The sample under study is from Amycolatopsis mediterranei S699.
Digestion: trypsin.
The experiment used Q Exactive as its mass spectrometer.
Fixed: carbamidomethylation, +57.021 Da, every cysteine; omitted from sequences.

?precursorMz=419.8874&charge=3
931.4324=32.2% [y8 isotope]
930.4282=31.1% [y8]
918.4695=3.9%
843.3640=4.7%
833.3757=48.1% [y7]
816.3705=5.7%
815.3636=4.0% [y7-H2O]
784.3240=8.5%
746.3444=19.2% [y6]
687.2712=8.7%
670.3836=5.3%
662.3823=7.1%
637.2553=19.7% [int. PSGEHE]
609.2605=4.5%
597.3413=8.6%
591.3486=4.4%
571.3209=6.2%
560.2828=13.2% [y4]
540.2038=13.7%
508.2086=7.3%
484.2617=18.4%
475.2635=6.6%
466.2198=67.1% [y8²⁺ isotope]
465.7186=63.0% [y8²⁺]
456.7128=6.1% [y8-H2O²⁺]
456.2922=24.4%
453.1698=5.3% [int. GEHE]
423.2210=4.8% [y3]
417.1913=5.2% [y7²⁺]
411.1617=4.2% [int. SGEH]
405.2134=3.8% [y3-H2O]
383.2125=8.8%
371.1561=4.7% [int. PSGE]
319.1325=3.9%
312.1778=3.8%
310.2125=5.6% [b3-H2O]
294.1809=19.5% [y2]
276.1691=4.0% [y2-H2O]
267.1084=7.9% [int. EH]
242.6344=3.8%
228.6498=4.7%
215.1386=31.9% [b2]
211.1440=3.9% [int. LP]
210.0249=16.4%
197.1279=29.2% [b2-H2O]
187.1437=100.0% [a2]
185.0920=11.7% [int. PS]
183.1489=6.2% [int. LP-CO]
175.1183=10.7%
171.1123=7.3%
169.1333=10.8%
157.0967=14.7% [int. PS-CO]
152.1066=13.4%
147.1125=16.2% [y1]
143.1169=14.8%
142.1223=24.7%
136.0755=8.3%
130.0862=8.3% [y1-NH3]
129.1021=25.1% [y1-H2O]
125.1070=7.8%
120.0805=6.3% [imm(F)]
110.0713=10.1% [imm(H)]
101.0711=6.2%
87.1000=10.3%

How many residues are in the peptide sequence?
11 residues.

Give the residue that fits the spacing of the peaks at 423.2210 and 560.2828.
The difference is 137.0618, which corresponds to histidine (H), residue mass 137.0589.

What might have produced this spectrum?
1. LTLPSGEHEFK - 0.99
Probable second peptide in the scan: KLVSYALTAHR/3 at m/z 420.25, with y1 175.1183, y2 312.1778, y3 383.2125, y4 484.2617, b5 591.3486, y5 597.3413, b6 662.3823